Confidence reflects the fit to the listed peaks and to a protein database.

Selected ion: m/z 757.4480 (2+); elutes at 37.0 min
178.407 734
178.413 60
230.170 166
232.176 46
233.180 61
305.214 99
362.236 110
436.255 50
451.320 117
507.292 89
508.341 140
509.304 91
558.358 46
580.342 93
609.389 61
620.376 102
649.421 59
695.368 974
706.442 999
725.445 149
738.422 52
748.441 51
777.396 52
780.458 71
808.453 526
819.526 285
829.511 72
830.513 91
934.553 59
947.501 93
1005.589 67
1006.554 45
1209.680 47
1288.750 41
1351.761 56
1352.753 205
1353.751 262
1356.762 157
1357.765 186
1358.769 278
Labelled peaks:
305.214	tag ion
362.236	b1
451.320	y1
508.341	y2
509.304	b2
580.342	b3
609.389	y3
695.368	b4
706.442	y4
748.441	p-H2O 2+
780.458	a5
808.453	b5
819.526	y5
934.553	y6
1005.589	y7
1006.554	b7
Proposed sequence: (+304.21)-GFADIPTGK(+304.21)
Confidence in the match: confident, 99%
Modifications: a TMTpro tag on the N-terminus and a TMTpro tag on K9 | Precursor mass error: +1.1 ppm | Cleavages seen: 8 of 8 | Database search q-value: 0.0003 | Source protein: Centromere protein F (CENPF, P49454) | Location: 2988-2996 | Organism: Homo sapiens | Neutral mass: 1512.881 Da

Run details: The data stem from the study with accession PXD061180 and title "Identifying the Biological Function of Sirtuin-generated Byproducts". The sample analysed here came from Homo sapiens. Recorded for this sample: strain: HCT116; material: cell lysate; extract: soluble fraction after 48-58 °C heat gradient; multiplexed treatments: water control, O-acetyl-ADP-ribose, ADP-ribose, nicotinamide, NAD, AMP (1 mM each). The sample was digested using trypsin. The fragmentation method was HCD, and the measurements were made on Orbitrap Fusion Lumos.